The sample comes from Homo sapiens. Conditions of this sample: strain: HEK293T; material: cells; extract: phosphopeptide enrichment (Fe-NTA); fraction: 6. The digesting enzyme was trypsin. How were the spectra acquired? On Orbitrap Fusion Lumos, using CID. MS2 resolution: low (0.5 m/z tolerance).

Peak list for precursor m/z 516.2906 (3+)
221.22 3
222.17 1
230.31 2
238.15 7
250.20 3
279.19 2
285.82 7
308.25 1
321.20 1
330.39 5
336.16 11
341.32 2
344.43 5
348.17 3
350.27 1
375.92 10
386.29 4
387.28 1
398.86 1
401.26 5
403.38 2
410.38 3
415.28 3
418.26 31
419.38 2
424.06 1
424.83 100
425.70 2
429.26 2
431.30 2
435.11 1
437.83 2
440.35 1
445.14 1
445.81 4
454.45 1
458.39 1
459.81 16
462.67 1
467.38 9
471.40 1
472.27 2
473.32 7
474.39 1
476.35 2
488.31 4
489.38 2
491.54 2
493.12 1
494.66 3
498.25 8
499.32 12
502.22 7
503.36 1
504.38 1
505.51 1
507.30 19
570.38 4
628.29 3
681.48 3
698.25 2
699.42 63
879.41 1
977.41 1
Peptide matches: {"[TMT6plex]-LADVAPT[Phospho]PPK[TMT6plex]": 0.90}
PTMs: a TMT 6/10/11-plex tag on the N-terminus, phosphorylation on T7 and a TMT 6/10/11-plex tag on K10; Precursor error: -4.8 ppm; Matched intensity: 49%; Bond coverage: 4 of 9; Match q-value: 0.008; Protein match: Histone-lysine N-methyltransferase 2B (KMT2B, Q9UMN6); Position in protein: 166-175; Protein's organism: Homo sapiens
Fragment ions:
285.82 → y3++
341.32 → b5-H2O++
375.92 → y5-H3PO4++
386.29 → a2
424.83 → y5++
473.32 → y2
474.39 → y2 13C
570.38 → y3
628.29 → b4
681.48 → b5-H2O
699.42 → b5